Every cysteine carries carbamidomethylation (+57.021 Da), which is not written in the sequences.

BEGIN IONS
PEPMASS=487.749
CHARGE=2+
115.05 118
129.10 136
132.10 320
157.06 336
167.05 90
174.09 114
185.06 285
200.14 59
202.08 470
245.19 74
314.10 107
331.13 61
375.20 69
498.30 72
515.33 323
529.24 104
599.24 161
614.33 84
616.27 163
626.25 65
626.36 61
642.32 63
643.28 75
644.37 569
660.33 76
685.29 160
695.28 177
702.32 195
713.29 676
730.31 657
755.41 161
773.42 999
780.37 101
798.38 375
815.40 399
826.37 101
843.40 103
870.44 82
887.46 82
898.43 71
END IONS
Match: SNEERNLL 0.99
Mods: none
Calculated monoisotopic mass: 973.4829 Da
Cleavages seen: 7 of 7
Observed mass: 973.483 Da
Order not shown by the fragments: none
Peak annotations: 132.10 (y1 +L), 245.19 (y2 +L), 515.33 (y4 +RN), 644.37 (y5 +E), 773.42 (y6 +E), 887.46 (y7 +N), 202.08 (b2 +SN), 331.13 (b3 +E), 616.27 (b5 +ER), 730.31 (b6 +N), 843.40 (b7 +L), 498.30 (y4-NH3), 626.36 (y5-H2O), 755.41 (y6-H2O), 870.44 (y7-NH3), 185.06 (b2-NH3), 314.10 (b3-NH3), 599.24 (b5-NH3), 713.29 (b6-NH3), 826.37 (b7-NH3), 174.09 (a2), 702.32 (a6), 815.40 (a7), 529.24 (internal NEER)

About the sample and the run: Sampled organism(s): Caenorhabditis elegans. Sample conditions: strain: syp-4::ha(ie29); gfp::cosa-1(meIs8); genotype: HA-tagged SYP-4, GFP-tagged COSA-1; material: meiotic nuclei from germline; time: young adult (48 hours after L1); medium: peptone-enriched nematode growth medium with E. coli OP50; treatment: bait: anti-HA antibody (SYP-4::HA); extract: anti-HA immunoprecipitation, in-gel digestion. Peptides were generated by digestion with chymotrypsin.